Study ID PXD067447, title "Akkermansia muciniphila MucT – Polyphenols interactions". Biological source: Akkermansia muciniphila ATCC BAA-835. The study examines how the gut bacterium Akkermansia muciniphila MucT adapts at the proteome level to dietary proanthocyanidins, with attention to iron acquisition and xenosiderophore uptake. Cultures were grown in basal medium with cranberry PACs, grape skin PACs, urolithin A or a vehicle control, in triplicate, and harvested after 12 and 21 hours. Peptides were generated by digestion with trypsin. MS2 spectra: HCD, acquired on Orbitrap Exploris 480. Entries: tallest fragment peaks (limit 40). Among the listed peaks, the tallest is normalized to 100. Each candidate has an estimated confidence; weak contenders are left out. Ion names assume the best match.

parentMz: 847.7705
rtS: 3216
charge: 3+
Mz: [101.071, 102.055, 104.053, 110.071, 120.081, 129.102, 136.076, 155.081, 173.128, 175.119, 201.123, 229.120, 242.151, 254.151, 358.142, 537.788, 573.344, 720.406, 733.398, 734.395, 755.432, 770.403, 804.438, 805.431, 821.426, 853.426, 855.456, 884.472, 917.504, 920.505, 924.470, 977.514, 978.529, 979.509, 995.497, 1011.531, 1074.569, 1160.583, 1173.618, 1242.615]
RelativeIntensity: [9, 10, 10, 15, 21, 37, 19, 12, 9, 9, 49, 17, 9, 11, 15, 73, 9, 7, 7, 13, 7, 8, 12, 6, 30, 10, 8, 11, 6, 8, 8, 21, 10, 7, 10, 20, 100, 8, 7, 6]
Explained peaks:
- 101.07: a(2)+
- 102.06: Imm-E
- 104.05: Imm-M
- 120.08: Imm-F
- 136.08: Imm-Y
- 155.08: int PG
- 175.12: y(1)+
- 201.12: int EV-CO
- 229.12: int EV
- 242.15: b(3)+
- 254.15: int VPG
- 358.14: int PME
- 537.79: y(10)++
- 573.34: b(6)+
- 720.41: b(7)+
- 734.40: y(6)+
- 821.43: y(7)+
- 920.51: y(8)+
- 977.51: y(9)+
- 1011.53: b(9)+
- 1074.57: y(10)+
Putative IDs:
  AGLFLAFQYPMEVPGVSNANFLR (confidence 0.99)
Molecular formula: C119H177N29O31S
Monoisotopic mass: 2540.2886 Da
Intensity explained: 71%
Bonds covered: 10 of 22
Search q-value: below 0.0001
Observed mass: 2540.290 Da